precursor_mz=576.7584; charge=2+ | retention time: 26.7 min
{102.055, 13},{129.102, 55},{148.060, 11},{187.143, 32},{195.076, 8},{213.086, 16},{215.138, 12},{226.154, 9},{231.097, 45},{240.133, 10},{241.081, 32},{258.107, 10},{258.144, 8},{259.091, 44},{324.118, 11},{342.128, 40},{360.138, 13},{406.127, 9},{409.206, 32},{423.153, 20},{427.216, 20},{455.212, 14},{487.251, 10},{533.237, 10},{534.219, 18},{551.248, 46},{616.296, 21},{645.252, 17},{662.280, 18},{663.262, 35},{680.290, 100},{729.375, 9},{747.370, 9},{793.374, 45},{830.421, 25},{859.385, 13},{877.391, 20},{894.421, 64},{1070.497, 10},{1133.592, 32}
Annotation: y1 (148.060); y3 (423.153); y4 (551.248); y5 (680.290); y6 (793.374); y7 (894.421); b2 (259.091); b3 (360.138); b7 (877.391); y2-H2O (258.107); y3-NH3 (406.127); y4-CH4SO (487.251); y4-H2O (533.237); y4-NH3 (534.219); y5-CH4SO (616.296); y5-H2O (662.280); y5-NH3 (663.262); y6-CH4SO (729.375); y7-CH4SO (830.421); b2-H2O (241.081); b3-H2O (342.128); b4-H2O (455.212); b7-H2O (859.385); a1 (102.055); a2 (231.097); TI-CO internal (187.143); TI internal (215.138); EK-H2O internal (240.133); EK internal (258.144)
Assignment: EETIEKM[Oxidation]QE, secure, 99%
PTMs: oxidation on M7
Chemical formula: C46H77N11O21S
Calculated mass: 1151.5016 Da
Bond coverage: 7 of 8
From protein: Large ribosomal subunit protein uL24 (RPL26, P61254)
Position in protein: 137-145
Observed mass: 1151.502 Da
Residues the ladder does not order: none

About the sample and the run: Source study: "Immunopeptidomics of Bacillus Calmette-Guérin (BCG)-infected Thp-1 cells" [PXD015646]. Conditions of this sample: organism: Homo sapiens infected with Mycobacterium bovis BCG; strain: THP-1; material: macrophage-like cells (PMA-differentiated); treatment: infection with BCG-GFP; extract: HLA class I-bound peptides (W6/32 immunoprecipitation); fraction: pooled odd HPLC fractions. Take into account that no protease digestion was applied to these peptides. Acquisition was done on Orbitrap Fusion Lumos.